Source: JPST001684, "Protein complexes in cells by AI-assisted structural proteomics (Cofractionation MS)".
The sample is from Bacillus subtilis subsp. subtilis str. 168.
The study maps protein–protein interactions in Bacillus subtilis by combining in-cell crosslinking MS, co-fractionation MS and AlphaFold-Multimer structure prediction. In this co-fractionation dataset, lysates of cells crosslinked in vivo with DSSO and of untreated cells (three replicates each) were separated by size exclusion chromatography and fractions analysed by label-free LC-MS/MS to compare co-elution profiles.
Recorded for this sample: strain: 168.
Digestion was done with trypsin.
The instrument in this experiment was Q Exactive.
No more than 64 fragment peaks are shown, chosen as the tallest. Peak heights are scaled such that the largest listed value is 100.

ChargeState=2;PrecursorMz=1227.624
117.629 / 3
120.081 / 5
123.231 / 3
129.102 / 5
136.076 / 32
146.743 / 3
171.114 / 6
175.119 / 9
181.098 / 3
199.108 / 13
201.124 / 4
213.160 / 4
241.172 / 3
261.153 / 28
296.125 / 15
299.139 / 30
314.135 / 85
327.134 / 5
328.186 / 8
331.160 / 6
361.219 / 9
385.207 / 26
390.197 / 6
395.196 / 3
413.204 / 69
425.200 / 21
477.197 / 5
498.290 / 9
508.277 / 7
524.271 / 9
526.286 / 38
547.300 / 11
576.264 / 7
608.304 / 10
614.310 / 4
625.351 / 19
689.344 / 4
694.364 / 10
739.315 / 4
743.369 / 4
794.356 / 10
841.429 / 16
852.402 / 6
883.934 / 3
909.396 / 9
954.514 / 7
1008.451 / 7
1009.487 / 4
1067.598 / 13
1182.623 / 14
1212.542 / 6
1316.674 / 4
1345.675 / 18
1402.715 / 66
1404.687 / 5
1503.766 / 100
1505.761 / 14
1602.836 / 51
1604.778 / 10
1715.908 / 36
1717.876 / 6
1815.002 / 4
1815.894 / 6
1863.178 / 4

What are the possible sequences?
YYPTDVLVTGYDIIFFWVSR
Chance of being right: 0.99
Runners-up: nothing close

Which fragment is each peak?
ion	m/z
Imm-F	120.081
Imm-Y	136.076
internal PT-CO	171.114
y1	175.119
internal PT-H2O	181.098
internal PT	199.108
internal VT	201.124
internal VL	213.160
internal PTD-H2O	296.125
a2	299.139
internal PTD	314.135
b2	327.134
internal DVL	328.186
y3	361.219
internal PTDV	413.204
internal YPTD	477.197
internal PTDVL	526.286
y4	547.300
internal PTDVLV	625.351
y5	694.364
b6	739.315
y12-H2O++	743.369
y6	841.429
b7	852.402
y7	954.514
y8	1067.598
y9	1182.623
y10	1345.675
y11	1402.715
y12	1503.766
y13	1602.836
y14	1715.908
y15	1815.002

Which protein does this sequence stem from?
Valine--tRNA ligase (valS, Q05873), residues 476 to 495.

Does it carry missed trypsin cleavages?
None.

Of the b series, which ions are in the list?
b2, b6 and b7.